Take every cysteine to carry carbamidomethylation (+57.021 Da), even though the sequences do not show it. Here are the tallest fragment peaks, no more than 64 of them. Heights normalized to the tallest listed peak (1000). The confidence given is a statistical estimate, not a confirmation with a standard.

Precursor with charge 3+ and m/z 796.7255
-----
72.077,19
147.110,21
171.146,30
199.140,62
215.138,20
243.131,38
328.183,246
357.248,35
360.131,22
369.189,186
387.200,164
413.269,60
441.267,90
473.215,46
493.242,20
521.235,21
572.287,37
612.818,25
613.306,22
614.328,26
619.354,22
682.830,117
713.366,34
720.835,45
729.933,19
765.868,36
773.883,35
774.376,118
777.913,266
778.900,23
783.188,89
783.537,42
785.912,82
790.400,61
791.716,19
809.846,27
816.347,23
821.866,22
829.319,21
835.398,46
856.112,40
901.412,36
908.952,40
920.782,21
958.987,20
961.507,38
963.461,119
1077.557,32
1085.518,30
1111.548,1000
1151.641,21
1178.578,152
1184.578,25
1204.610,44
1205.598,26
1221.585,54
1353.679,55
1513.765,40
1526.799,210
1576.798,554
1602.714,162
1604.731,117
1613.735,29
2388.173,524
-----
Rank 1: NMNLVGNDLNVQIQDNINTMK
Estimated confidence: strong, 90%
Modified residues: none
Molecular formula: C98H166N30O35S2
Calculated mass: 2387.1573 Da
Precursor mass error: -1.1 ppm
Explained intensity: 18%
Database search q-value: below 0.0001
From protein: Small ribosomal subunit protein uS13 (rps13, A0A1N5VTS0)
Residues: 96-116
Order taken from the database: N1-N3, G6-N10, Q12-I13, D15-I17, N18-M20
Ions assigned: {"147.110": "y1", "493.242": "y4", "835.398": "y7", "963.461": "y8", "1204.610": "y10", "908.952": "y16++", "360.131": "b3", "473.215": "b4", "572.287": "b5", "1085.518": "b10", "1184.578": "b11", "1513.765": "y13-NH3", "2388.173": "prec"}

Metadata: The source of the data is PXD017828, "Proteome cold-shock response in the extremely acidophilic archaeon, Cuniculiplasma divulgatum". Sample from Cuniculiplasma divulgatum. Recorded for this sample: strain: S5 (JCM 30642T); material: cells; medium: modified DSMZ medium 88. Proteins were subjected to digestion with trypsin.